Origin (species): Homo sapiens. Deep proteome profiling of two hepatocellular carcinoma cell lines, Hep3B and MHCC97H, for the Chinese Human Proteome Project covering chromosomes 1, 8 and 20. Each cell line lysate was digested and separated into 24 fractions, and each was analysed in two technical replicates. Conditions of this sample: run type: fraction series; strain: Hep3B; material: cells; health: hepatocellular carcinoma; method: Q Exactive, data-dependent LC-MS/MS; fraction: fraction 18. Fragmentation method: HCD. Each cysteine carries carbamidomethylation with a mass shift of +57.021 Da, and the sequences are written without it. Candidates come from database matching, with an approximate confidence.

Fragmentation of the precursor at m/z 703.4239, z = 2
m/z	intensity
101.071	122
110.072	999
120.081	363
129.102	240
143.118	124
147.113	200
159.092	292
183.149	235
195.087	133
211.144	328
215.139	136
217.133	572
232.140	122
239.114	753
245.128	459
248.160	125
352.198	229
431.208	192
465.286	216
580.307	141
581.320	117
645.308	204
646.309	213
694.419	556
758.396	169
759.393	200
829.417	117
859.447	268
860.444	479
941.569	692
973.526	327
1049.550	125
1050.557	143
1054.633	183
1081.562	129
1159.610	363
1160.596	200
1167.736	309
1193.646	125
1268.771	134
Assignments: {"147.113": "y1 +K", "248.160": "y2 +T", "941.569": "y8", "1167.736": "y10 +II", "1268.771": "y11 +T", "239.114": "b2 +HT", "352.198": "b3 +I", "465.286": "b4 +I", "129.102": "y1-H2O", "694.419": "p-H2O++", "101.071": "immonium Q", "110.072": "immonium H"}
Top candidate: HTIIPLLQELTK, probability 99%
Matched intensity: 41%; Organism: Homo sapiens
Probable co-eluting peptide: PFWLTLHFEGR/2 at m/z 701.87, with y2 232.140, b2 245.128, b3 431.208, y5 645.308, y6 758.396, y7 859.447